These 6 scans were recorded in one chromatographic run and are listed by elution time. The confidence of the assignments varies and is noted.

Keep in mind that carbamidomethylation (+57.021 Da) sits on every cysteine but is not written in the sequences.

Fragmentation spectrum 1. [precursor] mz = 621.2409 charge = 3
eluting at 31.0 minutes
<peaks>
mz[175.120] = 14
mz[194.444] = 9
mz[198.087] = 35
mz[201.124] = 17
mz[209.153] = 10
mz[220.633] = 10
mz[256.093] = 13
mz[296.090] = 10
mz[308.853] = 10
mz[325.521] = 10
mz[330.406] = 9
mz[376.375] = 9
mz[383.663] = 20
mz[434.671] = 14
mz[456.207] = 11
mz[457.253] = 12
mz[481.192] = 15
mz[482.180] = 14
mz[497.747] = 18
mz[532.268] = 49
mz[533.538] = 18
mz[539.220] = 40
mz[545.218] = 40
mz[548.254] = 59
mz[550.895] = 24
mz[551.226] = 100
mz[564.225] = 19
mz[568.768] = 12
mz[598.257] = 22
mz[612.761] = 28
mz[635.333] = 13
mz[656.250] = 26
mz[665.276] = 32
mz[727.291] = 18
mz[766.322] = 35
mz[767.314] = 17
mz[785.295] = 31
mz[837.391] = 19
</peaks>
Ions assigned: nothing assigned
ID: no confident match

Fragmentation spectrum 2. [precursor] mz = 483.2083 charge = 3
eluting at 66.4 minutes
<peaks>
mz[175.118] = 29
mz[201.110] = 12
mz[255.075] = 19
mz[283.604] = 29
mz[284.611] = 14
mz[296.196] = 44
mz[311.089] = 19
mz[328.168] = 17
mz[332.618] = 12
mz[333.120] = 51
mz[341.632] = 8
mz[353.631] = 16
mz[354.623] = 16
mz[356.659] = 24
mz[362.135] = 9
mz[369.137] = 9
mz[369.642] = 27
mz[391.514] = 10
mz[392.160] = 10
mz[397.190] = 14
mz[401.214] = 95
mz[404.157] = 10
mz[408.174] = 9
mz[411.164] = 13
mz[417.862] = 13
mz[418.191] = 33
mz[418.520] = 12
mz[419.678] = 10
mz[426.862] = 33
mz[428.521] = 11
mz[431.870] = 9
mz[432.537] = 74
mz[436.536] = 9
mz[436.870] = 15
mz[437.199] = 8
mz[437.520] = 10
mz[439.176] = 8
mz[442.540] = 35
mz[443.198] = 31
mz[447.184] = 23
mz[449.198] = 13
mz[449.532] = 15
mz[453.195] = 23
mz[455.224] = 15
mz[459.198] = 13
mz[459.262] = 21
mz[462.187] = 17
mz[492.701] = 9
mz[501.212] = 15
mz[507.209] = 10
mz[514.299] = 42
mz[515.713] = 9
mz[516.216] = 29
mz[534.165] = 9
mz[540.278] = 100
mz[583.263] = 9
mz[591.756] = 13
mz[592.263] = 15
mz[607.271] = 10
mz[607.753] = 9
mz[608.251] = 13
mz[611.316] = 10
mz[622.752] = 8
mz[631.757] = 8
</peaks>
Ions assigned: nothing assigned
ID: no confident match

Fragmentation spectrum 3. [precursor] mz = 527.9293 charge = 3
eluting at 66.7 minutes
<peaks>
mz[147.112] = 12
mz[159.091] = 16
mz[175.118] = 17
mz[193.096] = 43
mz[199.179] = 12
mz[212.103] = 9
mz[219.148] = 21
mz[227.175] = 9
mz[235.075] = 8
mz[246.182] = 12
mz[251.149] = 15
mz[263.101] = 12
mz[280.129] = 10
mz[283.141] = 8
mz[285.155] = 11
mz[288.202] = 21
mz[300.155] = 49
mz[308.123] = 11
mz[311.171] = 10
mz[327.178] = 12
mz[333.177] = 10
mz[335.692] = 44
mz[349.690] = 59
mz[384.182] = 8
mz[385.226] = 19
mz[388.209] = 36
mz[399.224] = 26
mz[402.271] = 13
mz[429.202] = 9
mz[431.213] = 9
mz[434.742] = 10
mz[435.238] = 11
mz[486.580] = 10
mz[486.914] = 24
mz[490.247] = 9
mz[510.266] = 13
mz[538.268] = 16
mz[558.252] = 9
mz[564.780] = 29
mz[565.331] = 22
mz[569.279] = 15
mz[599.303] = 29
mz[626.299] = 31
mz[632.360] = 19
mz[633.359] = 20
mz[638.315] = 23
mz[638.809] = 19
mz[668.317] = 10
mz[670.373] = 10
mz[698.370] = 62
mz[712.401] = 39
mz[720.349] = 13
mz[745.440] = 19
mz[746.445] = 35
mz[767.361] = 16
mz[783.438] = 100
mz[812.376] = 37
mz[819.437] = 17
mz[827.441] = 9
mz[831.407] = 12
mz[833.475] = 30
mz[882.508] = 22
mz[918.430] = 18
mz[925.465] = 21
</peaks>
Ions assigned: 147.11 y1, 219.15 a2, 333.18 y3, 490.25 b4-H2O, 668.32 y12++, 831.41 y7, 918.43 y8
ID: VFFNGVSPTHYEGK
ID confidence: toss-up, 55%
Likely also present: LHHPNVVAFYGVVK [z=3] - 246.18 y2, 251.15 b2, 388.21 b3, 402.27 y4, 565.33 y5, 599.30 b5, 698.37 b6, 712.40 y6, 783.44 y7, 882.51 y8

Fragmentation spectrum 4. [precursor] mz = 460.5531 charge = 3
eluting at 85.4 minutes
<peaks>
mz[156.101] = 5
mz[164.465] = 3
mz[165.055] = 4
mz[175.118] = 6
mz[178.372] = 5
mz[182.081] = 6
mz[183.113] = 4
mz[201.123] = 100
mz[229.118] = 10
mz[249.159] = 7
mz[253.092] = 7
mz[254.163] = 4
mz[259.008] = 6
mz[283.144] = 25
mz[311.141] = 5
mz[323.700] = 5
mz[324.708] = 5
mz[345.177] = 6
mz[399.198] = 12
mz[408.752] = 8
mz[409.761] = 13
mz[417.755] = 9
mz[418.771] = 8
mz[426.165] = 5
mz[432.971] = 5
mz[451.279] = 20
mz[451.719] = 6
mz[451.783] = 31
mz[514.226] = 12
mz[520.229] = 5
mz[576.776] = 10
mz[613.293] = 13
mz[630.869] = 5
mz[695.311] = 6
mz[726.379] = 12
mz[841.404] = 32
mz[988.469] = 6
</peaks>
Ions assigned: 201.12 a2, 229.12 b2, 253.09 int DH, 283.14 int YF-CO, 311.14 int YF, 399.20 y3, 426.17 int YFD, 514.23 y4, 613.29 y5, 726.38 y6, 841.40 y7, 988.47 y8
ID: DIYFDLVDHDK
ID confidence: near certain, 98%
Chemical formula: C63H90N14O21; Error: -2.2 ppm

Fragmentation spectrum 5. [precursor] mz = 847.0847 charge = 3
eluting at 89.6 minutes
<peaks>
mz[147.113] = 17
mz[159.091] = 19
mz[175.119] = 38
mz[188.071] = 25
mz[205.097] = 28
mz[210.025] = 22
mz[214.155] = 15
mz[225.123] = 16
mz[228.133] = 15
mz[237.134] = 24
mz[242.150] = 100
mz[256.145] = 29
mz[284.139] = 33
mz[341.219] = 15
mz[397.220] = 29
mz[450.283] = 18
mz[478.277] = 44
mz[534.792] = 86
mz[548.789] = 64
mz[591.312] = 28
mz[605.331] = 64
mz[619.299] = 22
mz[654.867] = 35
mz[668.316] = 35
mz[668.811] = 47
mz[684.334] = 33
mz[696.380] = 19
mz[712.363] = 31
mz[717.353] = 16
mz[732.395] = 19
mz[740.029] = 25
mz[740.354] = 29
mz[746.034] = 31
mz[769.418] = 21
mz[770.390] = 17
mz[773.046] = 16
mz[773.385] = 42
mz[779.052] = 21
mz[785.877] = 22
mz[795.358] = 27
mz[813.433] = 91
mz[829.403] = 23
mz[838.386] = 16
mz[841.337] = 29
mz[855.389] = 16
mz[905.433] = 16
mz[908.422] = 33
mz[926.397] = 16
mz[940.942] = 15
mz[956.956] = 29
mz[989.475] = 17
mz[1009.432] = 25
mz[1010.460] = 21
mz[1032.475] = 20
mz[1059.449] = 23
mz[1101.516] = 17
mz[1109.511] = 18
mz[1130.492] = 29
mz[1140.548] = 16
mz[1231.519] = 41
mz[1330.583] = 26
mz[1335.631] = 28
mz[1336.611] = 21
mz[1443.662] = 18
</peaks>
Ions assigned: nothing assigned
ID: unassigned

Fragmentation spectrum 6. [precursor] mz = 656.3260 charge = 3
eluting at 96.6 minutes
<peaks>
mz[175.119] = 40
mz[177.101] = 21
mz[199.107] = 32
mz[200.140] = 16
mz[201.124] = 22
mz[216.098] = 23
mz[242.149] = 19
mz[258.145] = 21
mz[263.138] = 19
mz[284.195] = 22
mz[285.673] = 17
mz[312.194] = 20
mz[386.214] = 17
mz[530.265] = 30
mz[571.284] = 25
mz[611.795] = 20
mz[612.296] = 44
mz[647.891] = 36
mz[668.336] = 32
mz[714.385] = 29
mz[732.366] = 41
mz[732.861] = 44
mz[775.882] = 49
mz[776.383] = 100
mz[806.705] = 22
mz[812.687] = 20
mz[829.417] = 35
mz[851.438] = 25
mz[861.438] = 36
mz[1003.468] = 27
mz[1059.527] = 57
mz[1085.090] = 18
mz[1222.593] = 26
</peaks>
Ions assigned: nothing assigned
ID: no confident match

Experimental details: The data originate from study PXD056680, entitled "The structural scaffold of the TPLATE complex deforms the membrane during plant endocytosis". Taxonomy: Arabidopsis thaliana. The study determines the structure and flexibility of the plant TPLATE endocytic complex by integrative structural approaches including crosslinking mass spectrometry. Purified TPLATE complex crosslinked with DSSO in solution, reduced, alkylated, Trypsin/LysC digested; nanoLC on 50 cm μPAC C18 column, Orbitrap Fusion Lumos data-dependent acquisition with stepped HCD. Proteolysis: trypsin.